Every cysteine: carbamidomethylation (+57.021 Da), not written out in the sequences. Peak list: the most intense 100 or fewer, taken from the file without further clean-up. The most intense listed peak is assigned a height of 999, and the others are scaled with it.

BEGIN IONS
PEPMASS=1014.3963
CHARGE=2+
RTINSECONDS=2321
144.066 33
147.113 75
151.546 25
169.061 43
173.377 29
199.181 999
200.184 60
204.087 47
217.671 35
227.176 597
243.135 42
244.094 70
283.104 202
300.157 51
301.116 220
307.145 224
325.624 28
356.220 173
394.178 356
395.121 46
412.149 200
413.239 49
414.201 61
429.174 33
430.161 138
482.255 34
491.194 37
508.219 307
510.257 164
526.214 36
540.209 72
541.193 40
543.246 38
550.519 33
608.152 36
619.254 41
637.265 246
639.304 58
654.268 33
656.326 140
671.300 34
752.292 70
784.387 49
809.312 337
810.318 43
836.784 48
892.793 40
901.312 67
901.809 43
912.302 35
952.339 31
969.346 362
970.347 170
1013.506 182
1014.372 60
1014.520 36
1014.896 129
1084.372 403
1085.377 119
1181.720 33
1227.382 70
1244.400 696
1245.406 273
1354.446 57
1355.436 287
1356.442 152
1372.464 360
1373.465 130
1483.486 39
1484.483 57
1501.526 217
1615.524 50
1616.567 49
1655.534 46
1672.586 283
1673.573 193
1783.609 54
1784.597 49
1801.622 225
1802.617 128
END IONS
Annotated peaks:
147.113 y1
199.181 a2
200.184 a2 isotope
227.176 b2
243.135 internal-IE
244.094 internal-NE
283.104 internal-EGN-H2O
300.157 internal-IEG
301.116 internal-EGN
307.145 y2
356.220 b3
394.178 y3
413.239 b4
414.201 internal-IEGN
429.174 internal-GNEQ
430.161 internal-EGNE
491.194 y4-NH3
508.219 y4
510.257 b5-NH3
619.254 y5-H2O
637.265 y5
639.304 b6-NH3
656.326 b6
752.292 y6
784.387 b7
809.312 y7
810.318 y7 isotope
836.784 y14^2
892.793 y15-NH3^2
901.312 y15^2
901.809 y15^2 isotope
969.346 y8
970.347 y8 isotope
1084.372 y9
1085.377 y9 isotope
1227.382 y10-NH3
1244.400 y10
1245.406 y10 isotope
1354.446 y11-H2O
1355.436 y11-NH3
1356.442 y11-NH3 isotope
1372.464 y11
1373.465 y11 isotope
1483.486 y12-H2O
1484.483 y12-NH3
1501.526 y12
1615.524 y13
1655.534 y14-NH3
1672.586 y14
1783.609 y15-H2O
1801.622 y15
1802.617 y15 isotope
Best candidate: IIEGNEQCDCGDENSCK
Confidence: high, 99%
Calculated monoisotopic mass: 2026.7667 Da
Mass error: +5.6 ppm
Intensity explained: 85%
Backbone bonds with an ion: 15 of 16
From protein: ADAM10 endopeptidase (NEMVEDRAFT_v1g175837, A7SZR7)
Position in protein: 438-454
Species: Nematostella vectensis
Stretches of unproven order: none

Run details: This sample is of Nematostella vectensis origin. Sample details: material: whole polyps (3 females pooled); strain: North Carolina population; treatment: control (20 °C, normal conditions). Digestion of the proteins employed trypsin. Data were collected with HCD fragmentation on Q Exactive.